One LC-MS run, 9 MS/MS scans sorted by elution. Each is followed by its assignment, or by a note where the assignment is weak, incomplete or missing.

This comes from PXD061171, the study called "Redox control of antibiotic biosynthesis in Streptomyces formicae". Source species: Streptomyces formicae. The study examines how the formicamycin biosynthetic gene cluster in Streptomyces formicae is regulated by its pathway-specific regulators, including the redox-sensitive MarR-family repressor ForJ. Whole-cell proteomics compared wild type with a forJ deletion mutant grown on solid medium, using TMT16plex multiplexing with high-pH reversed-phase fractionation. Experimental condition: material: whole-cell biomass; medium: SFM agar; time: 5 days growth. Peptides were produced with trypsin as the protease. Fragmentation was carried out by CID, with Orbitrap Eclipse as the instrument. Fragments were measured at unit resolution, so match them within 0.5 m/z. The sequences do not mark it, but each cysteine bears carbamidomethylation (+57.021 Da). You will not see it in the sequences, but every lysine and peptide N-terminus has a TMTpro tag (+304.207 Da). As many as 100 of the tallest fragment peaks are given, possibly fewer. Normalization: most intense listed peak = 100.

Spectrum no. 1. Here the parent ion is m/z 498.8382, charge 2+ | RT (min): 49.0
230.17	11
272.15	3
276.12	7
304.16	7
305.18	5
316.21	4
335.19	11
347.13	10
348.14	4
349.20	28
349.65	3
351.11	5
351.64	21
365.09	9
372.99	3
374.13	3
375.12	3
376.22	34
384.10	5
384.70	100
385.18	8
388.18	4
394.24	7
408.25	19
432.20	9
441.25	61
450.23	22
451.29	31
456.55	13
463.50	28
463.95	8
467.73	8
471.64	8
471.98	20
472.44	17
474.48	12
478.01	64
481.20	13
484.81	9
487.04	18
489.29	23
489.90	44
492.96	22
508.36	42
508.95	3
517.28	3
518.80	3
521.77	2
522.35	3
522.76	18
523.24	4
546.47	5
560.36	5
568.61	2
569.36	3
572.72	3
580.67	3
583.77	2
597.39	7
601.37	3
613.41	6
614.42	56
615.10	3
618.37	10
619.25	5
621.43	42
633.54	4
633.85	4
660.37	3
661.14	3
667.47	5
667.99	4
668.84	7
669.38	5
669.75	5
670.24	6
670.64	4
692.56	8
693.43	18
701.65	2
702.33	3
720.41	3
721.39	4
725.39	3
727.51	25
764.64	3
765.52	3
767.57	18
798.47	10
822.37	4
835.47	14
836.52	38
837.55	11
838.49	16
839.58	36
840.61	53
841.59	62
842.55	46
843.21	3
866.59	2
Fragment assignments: none
Proposed peptides: no reliable match

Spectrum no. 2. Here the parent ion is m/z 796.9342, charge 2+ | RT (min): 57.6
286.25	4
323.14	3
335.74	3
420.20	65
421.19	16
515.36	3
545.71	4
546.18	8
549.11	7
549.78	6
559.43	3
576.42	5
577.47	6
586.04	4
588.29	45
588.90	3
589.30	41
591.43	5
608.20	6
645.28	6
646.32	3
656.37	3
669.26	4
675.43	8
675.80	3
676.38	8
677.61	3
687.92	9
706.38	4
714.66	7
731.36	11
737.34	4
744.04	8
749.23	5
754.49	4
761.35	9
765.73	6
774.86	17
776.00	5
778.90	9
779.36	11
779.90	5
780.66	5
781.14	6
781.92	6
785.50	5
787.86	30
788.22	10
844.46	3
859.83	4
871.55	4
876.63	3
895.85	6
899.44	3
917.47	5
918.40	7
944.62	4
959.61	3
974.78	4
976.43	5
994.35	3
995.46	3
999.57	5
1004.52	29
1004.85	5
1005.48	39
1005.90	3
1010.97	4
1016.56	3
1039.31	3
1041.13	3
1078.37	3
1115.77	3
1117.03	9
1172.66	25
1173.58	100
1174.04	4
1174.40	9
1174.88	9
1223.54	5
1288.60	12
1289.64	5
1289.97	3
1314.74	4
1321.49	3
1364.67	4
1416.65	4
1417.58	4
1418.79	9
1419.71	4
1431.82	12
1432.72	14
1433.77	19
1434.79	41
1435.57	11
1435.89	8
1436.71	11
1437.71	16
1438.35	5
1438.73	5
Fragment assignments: none
Proposed peptides: not identified

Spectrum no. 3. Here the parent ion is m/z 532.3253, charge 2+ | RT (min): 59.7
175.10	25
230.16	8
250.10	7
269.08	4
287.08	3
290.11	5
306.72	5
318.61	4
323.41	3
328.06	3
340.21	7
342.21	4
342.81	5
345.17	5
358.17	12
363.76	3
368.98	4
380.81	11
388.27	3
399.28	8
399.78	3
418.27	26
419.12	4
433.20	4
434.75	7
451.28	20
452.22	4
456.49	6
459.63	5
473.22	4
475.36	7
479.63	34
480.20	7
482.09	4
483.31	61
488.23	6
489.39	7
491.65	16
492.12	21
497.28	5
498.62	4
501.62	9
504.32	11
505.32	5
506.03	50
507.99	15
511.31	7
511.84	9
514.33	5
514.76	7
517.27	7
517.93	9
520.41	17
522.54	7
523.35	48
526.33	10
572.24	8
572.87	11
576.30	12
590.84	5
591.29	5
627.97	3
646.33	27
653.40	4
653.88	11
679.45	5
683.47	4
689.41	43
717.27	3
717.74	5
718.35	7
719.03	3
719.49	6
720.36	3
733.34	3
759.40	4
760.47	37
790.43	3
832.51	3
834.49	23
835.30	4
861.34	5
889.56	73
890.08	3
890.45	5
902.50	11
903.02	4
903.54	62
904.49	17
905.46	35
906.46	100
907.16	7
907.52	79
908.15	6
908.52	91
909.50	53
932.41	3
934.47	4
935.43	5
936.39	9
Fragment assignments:
  175.10 y1
  287.08 y2-17
  358.17 y3-17
  418.27 b1
  419.12 b1 isotope
  475.36 b2
  488.23 y4
  523.35 p-18(2+)
  572.24 y5-17
  576.30 b3
  646.33 y6
  689.41 b4
  760.47 b5
  889.56 b6
Proposed peptides:
1) LGTLAER [0.35]
2) LSALAER [0.20]

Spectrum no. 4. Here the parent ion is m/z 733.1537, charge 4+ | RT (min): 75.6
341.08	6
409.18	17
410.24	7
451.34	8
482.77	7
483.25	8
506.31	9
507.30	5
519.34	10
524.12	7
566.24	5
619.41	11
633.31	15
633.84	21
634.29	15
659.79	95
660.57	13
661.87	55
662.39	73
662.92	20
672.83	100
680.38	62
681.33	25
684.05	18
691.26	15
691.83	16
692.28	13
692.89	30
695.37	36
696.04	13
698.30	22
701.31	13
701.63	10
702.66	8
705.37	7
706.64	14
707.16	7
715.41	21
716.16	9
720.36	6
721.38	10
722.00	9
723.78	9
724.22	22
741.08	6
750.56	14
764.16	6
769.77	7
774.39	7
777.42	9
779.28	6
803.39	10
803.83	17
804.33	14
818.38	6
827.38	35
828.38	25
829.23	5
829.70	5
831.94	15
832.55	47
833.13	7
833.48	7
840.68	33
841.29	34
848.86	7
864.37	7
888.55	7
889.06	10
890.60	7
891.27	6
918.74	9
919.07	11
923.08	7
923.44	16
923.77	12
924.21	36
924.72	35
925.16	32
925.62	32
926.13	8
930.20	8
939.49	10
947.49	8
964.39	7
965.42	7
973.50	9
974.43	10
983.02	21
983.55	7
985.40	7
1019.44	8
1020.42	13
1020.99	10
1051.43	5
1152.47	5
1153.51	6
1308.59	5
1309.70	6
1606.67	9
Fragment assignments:
  451.34 y1
  715.41 b12-18(2+)
  724.22 y4 or b12(2+)
  777.42 y10(2+) or y5-18
  803.83 b14(2+)
  1019.44 b15(2+)
Proposed peptides:
1) DSGVASVPEETATGKPADSAK [0.35]

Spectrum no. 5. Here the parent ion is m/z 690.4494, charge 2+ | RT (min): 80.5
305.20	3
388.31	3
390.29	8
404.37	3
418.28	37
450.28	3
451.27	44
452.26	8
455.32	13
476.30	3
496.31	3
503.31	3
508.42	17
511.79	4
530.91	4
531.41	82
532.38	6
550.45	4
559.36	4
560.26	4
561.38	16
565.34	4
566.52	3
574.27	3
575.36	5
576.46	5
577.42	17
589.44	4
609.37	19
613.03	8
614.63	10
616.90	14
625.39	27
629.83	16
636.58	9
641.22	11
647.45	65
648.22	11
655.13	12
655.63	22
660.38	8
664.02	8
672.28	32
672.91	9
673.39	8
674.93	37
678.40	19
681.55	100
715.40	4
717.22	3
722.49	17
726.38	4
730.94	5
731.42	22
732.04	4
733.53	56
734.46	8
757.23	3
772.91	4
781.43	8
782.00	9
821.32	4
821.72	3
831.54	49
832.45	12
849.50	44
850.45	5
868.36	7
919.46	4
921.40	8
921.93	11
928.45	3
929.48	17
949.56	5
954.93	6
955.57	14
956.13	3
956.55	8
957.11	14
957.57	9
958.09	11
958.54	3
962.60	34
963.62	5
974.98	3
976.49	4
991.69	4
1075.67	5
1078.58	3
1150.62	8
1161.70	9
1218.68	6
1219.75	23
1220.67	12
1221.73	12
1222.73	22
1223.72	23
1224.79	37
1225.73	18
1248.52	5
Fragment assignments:
  390.29 a1
  418.28 b1
  451.27 y1
  452.26 y1 isotope
  503.31 a2
  508.42 y2
  531.41 b2
  532.38 b2 isotope
  565.34 y3
  678.40 y4
  681.55 p-18(2+)
  849.50 y6
  850.45 y6 isotope
  929.48 b7
  962.60 y7
  963.62 y7 isotope
Proposed peptides:
1) ILNGLGGK [0.60]

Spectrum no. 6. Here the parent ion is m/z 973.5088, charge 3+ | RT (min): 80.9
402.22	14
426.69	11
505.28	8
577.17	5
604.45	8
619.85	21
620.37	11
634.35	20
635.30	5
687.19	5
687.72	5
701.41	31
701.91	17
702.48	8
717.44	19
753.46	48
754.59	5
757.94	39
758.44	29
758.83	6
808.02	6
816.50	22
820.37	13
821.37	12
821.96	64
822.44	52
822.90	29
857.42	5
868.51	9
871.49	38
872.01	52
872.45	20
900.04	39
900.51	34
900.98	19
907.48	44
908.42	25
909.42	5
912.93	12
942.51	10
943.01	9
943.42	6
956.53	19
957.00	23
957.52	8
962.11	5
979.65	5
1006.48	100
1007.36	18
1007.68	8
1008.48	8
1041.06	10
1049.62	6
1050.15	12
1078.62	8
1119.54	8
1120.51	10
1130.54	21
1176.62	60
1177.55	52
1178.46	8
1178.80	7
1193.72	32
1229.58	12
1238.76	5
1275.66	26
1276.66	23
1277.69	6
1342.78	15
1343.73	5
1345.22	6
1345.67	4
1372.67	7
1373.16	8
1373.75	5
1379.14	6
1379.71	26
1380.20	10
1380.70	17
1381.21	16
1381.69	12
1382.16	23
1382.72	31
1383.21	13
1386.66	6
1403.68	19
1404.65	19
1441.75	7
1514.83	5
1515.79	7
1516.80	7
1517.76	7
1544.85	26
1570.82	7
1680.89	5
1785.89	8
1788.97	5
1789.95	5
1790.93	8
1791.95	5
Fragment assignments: none
Proposed peptides: unassigned

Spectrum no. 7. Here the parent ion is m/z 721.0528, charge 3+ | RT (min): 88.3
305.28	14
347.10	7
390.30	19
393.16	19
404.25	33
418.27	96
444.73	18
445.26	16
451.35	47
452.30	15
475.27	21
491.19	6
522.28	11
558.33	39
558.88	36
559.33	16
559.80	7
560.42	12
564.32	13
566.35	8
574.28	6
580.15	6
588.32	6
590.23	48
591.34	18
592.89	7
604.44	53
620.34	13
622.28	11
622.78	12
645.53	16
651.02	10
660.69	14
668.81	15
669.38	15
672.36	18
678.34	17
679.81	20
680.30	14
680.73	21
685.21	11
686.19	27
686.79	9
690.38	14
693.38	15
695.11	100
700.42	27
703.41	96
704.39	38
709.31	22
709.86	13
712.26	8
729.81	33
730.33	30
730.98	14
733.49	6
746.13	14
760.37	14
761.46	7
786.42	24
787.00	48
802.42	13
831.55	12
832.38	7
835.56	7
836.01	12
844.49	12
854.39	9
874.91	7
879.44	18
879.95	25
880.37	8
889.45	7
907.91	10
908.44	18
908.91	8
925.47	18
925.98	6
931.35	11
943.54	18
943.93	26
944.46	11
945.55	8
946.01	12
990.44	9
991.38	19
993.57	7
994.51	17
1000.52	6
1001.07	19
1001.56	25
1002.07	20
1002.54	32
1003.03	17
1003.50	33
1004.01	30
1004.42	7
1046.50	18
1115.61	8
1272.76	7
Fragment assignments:
  347.10 y3
  451.35 y8(2+)
  491.19 b2
  566.35 b8(2+)
  590.23 b3
  591.34 b3 isotope
  703.41 b4
  704.39 b4 isotope
  729.81 y13(2+)
  786.42 y7 or y14(2+)
  836.01 y15(2+)
  907.91 b14(2+)
Proposed peptides:
1) ADVLELEGEDLRGLGDR [0.55]

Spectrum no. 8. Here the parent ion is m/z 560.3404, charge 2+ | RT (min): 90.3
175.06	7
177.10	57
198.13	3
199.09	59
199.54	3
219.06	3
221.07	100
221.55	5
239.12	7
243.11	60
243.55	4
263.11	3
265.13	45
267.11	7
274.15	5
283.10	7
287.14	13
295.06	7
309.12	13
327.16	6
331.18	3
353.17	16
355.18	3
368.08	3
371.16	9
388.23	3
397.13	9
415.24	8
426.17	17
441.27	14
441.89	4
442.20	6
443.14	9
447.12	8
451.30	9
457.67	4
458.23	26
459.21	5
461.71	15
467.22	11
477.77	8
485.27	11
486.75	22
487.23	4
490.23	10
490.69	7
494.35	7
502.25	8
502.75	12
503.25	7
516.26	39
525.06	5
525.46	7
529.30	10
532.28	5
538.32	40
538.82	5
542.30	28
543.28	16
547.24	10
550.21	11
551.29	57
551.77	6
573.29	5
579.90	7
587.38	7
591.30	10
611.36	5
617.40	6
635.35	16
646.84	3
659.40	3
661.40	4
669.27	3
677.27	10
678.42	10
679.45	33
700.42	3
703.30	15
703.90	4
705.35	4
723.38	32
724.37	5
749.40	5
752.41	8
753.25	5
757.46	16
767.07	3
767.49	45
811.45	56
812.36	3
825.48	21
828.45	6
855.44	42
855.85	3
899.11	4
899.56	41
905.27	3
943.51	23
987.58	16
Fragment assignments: none
Proposed peptides: unassigned

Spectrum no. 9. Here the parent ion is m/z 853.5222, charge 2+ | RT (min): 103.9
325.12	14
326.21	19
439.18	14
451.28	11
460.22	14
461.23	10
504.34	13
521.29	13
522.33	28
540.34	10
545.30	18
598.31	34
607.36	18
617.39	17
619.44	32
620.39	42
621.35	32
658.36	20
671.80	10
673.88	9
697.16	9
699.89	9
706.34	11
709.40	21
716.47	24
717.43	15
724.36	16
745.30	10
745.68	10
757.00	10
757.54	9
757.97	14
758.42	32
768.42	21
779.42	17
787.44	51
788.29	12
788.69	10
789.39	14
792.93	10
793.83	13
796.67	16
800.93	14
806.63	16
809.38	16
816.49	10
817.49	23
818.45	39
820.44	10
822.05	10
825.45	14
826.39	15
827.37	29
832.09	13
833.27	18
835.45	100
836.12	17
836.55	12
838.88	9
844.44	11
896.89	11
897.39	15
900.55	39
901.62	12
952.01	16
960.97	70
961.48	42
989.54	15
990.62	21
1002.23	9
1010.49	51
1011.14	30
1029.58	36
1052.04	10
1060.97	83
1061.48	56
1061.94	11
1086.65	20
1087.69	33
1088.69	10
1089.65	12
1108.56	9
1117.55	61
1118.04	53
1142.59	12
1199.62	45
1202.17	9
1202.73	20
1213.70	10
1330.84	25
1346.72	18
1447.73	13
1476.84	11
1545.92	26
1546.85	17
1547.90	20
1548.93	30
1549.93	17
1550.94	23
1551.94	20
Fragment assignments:
  504.34 b2
  617.39 b3
  619.44 y5
  716.47 b4
  787.44 b5
  788.29 b5 isotope
  900.55 b6
  901.62 b6 isotope
  989.54 y9
  1086.65 b8
Proposed peptides:
1) AQLVALADFVVVR via the M+1 peak [0.15]
2) AAGLPLGLNAVLHR [0.10]